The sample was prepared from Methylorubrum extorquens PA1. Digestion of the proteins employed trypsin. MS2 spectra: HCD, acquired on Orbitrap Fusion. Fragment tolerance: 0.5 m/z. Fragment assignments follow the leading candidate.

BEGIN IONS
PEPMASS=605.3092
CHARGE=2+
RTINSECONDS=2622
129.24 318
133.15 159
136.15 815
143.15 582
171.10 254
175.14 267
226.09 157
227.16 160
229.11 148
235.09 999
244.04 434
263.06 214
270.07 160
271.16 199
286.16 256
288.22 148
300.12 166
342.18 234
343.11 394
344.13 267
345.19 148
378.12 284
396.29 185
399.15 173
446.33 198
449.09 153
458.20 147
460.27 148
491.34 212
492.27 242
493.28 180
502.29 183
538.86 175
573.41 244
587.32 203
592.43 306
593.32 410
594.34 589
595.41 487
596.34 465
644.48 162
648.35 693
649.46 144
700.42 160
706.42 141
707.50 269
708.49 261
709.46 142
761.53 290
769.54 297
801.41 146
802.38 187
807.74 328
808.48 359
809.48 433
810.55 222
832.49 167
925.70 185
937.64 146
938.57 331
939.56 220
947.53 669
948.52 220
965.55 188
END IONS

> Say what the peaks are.
175.14 is y1+; 446.33 is y4+; 648.35 is y6+; 761.53 is y7+; 832.49 is y8+; 947.53 is y9+; 263.06 is b2+; 378.12 is b3+; 449.09 is b4+; 229.11 is y2-NH3+; 235.09 is a2+; 649.46 is y6+ 13C; 948.52 is y9+ 13C

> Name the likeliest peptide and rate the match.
{"YVDAISDTVAR": 0.99}